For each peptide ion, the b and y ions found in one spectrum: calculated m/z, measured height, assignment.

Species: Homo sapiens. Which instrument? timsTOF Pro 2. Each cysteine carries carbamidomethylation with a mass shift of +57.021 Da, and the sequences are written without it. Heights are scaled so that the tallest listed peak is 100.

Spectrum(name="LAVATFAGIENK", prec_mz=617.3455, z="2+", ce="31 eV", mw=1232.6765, mz=[261.156, 284.197, 355.234, 390.198, 456.282, 503.282, 560.304, 603.350, 631.341, 731.409, 778.409, 879.457, 950.494, 1049.563, 1120.600], i=[36, 100, 29, 28, 27, 33, 46, 31, 37, 17, 36, 48, 61, 28, 16], assignment=["y2", "b3", "b4", "y3", "b5", "y4", "y5", "b6", "y6", "b8", "y7", "y8", "y9", "y10", "y11"])

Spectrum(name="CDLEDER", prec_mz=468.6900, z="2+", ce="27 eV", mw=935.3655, mz=[276.065, 304.162, 389.149, 548.231, 661.315, 776.342], i=[40, 8, 66, 57, 98, 100], assignment=["b2", "y2", "b3", "y4", "y5", "y6"])

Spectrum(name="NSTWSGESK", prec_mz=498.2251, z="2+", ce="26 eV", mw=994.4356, mz=[234.145, 420.209, 507.241, 693.320, 794.368, 881.400], i=[34, 80, 74, 100, 61, 39], assignment=["y2", "y4", "y5", "y6", "y7", "y8"])

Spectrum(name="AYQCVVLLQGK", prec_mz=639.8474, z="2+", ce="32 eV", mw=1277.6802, mz=[235.108, 332.193, 363.166, 445.277, 523.197, 558.361, 622.265, 657.429, 721.334, 756.498, 916.528, 947.502, 1044.587], i=[100, 49, 74, 68, 16, 82, 6, 18, 62, 51, 37, 39, 54], assignment=["b2", "y3", "b3", "y4", "b4", "y5", "b5", "y6", "b6", "y7", "y8", "b8", "y9"])

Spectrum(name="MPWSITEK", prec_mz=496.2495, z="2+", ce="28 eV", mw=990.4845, mz=[377.203, 490.287, 577.319, 716.344, 763.398, 845.386, 860.451], i=[56, 100, 59, 32, 48, 57, 70], assignment=["y3", "y4", "y5", "b6", "y6", "b7", "y7"])

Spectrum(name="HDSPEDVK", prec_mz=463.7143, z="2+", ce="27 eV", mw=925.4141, mz=[246.181, 253.093, 340.125, 361.208, 437.178, 566.221, 674.336, 681.247, 780.316, 789.362], i=[100, 45, 60, 60, 86, 95, 27, 76, 57, 75], assignment=["y2", "b2", "b3", "y3", "b4", "b5", "y6", "b6", "b7", "y7"])

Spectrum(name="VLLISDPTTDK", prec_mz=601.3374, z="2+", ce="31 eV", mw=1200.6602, mz=[326.244, 561.288, 676.315, 763.347, 876.431, 989.515, 1102.599], i=[48, 81, 100, 96, 68, 75, 20], assignment=["b3", "y5", "y6", "y7", "y8", "y9", "y10"])

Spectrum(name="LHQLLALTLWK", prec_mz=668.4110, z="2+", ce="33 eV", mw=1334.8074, mz=[251.150, 379.209, 492.293, 547.324, 605.377, 660.408, 676.414, 731.445, 789.498, 844.529, 890.546, 957.613, 1085.672, 1189.709], i=[64, 25, 64, 41, 46, 59, 70, 93, 50, 44, 58, 100, 55, 14], assignment=["b2", "b3", "b4", "y4", "b5", "y5", "b6", "y6", "b7", "y7", "b8", "y8", "y9", "b10"])